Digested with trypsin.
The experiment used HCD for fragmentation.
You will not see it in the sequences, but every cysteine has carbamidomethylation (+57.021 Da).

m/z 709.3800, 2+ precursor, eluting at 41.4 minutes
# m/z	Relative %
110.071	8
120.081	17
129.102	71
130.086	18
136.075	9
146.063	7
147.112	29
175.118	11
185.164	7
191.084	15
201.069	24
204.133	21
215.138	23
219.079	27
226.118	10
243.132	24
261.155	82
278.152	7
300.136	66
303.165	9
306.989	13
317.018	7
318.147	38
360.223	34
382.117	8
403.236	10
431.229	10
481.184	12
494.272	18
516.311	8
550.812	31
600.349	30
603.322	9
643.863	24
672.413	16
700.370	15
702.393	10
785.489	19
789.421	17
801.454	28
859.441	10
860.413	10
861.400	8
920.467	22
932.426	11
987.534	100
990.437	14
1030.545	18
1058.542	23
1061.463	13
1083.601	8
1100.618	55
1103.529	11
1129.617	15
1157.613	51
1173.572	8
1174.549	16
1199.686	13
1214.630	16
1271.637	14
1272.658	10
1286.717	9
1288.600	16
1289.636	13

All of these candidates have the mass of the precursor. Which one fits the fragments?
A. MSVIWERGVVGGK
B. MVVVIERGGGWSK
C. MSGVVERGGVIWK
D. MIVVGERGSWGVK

A, that is, MSVIWERGVVGGK.

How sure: 0.99
Peak assignments: 147.11 is y_1; 204.13 is y_2; 261.16 is y_3; 360.22 is y_4; 516.31 is y_6; 672.41 is y_7; 801.45 is y_8; 987.53 is y_9; 494.27 is y_9^2; 1100.62 is y_10; 550.81 is y_10^2; 1199.69 is y_11; 600.35 is y_11^2; 1286.72 is y_12; 643.86 is y_12^2; 219.08 is b_2; 318.15 is b_3; 431.23 is b_4; 1058.54 is b_9; 1157.61 is b_10; 1214.63 is b_11; 129.10 is y_1-H2O; 130.09 is y_1-NH3; 1083.60 is y_10-NH3; 201.07 is b_2-H2O; 300.14 is b_3-H2O; 191.08 is a_2; 403.24 is a_4; 1030.55 is a_9; 1129.62 is a_10